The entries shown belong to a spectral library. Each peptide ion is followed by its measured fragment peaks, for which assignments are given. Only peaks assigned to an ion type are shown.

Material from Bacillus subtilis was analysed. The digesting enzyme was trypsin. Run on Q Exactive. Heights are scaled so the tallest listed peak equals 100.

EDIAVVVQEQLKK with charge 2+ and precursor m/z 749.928
102.0558	10	a(1)+
129.1018	25	y(1)-H2O+
143.1176	8	int. AV-CO
147.1125	17	y(1)+
171.1111	8	int. AV
185.1293	10	int. IA
227.0667	10	b(2)-H2O+
245.0756	66	b(2)+
275.2065	9	y(2)+
340.1520	27	b(3)-H2O+
358.1602	52	b(3)+
411.1897	29	b(4)-H2O+
429.1996	47	b(4)+
500.2689	12	a(5)+
510.2601	10	b(5)-H2O+
516.3423	8	y(4)+
528.2693	33	b(5)+
571.3513	11	y(10)++
627.3403	12	b(6)+
645.3916	13	y(5)+
756.4135	8	y(6)-NH3+
773.4575	24	y(6)+
872.5156	66	y(7)+
971.5827	100	y(8)+
1070.6721	47	y(9)+
1141.6780	34	y(10)+
Match probability: 0.99